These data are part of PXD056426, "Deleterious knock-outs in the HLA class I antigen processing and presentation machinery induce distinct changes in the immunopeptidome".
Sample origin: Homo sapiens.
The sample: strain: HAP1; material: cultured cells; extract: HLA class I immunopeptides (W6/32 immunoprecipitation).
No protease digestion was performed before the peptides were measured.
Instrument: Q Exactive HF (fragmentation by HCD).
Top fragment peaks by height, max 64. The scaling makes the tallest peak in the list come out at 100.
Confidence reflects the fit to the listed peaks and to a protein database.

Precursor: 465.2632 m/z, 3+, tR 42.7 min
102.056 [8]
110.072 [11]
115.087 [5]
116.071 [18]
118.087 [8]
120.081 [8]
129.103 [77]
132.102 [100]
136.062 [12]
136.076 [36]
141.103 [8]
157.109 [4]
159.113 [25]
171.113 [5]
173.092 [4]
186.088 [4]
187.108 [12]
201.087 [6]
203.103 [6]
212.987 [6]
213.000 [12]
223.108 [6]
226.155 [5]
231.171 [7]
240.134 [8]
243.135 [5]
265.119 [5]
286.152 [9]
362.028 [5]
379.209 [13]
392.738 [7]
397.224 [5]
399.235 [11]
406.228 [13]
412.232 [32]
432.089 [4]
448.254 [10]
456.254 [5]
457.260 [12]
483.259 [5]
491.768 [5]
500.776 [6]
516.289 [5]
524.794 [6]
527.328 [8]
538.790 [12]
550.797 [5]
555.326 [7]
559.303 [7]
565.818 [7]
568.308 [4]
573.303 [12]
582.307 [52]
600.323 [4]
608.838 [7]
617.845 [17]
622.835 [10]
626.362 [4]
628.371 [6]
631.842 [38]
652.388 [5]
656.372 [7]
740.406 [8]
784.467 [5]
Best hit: RELKEKEYSVL (almost certain)
Share of listed intensity explained: 49%
Backbone bonds with an ion: 9 of 10
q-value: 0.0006
Protein: Utrophin (UTRN, P46939)
Residues whose order the peaks leave open: R1-E2
Matched peaks: {"102.056": "immonium E", "132.102": "y1", "136.076": "immonium Y", "159.113": "SV-CO internal", "187.108": "SV internal", "231.171": "y2", "243.135": "EL internal", "286.152": "b2", "392.738": "b6 2+", "399.235": "b3", "448.254": "b7-H2O 2+", "457.260": "b7 2+", "527.328": "b4", "538.790": "b8 2+", "573.303": "b9-H2O 2+", "582.307": "b9 2+", "622.835": "b10-H2O 2+", "631.842": "b10 2+", "656.372": "b5", "784.467": "b6"}